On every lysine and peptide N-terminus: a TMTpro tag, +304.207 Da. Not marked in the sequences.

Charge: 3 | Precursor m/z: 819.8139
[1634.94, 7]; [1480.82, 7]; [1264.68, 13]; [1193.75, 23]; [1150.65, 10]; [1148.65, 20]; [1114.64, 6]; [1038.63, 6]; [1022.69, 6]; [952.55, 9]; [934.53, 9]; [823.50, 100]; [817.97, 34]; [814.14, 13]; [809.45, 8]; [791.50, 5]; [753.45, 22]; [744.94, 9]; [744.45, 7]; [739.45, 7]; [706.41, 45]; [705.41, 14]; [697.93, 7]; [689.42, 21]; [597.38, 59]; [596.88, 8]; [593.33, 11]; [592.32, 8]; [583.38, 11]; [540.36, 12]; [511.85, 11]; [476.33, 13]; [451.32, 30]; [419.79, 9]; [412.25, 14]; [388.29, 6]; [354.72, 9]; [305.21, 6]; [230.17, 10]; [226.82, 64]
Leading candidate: TKLAGNPSQEPQFK - 0.99
Elemental formula: C92[13C]21H184N22[15N]6O31
Calculated monoisotopic mass: 2456.4209 Da
Precursor error: -0.4 ppm
Explained intensity: 63%
Bonds covered: 9 of 13
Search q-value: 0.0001
From protein: Transketolase-like pyrimidine-binding domain-containing protein (Bd3475, Q6MHR5)
Species: Bdellovibrio bacteriovorus
Order not shown by the fragments: T1-K2, P7-S8, P11-F13
Matched peaks: 451.32 -> y1; 823.50 -> y4; 412.25 -> y4^2; 952.55 -> y5; 1264.68 -> y8; 419.79 -> b2^2; 476.33 -> b3^2; 1022.69 -> b4; 511.85 -> b4^2; 540.36 -> b5^2; 1193.75 -> b6; 597.38 -> b6^2; 689.42 -> b8^2; 753.45 -> b9^2; 1634.94 -> b10; 817.97 -> b10^2; 934.53 -> y5-H2O; 744.45 -> b9-H2O^2; 744.94 -> b9-NH3^2; 809.45 -> b10-NH3^2; 814.14 -> precursor-NH3^3; 305.21 -> whole tag

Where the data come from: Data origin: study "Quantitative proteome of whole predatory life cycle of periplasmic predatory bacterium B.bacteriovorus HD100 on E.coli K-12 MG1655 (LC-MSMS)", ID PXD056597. The sample analysed here came from Bdellovibrio bacteriovorus HD100. The study measures the proteome of the predatory bacterium Bdellovibrio bacteriovorus HD100 across its whole predatory life cycle on Escherichia coli K-12 MG1655 prey, sampling from 15 min to 7 h after mixing, plus attack-phase predator and prey-only controls. Each biological replicate (five in total) was TMTpro 18-plex labelled with a pooled reference, then fractionated at high pH before LC-MS/MS. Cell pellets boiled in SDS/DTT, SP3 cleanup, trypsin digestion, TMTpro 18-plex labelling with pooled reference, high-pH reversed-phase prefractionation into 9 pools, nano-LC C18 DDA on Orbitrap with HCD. Sample conditions: strain: HD100 and K-12 MG1655; material: cell pellet; genotype: wild type; medium: Ca/HEPES buffer. Protein cleavage by trypsin. Acquired on Orbitrap Fusion Lumos.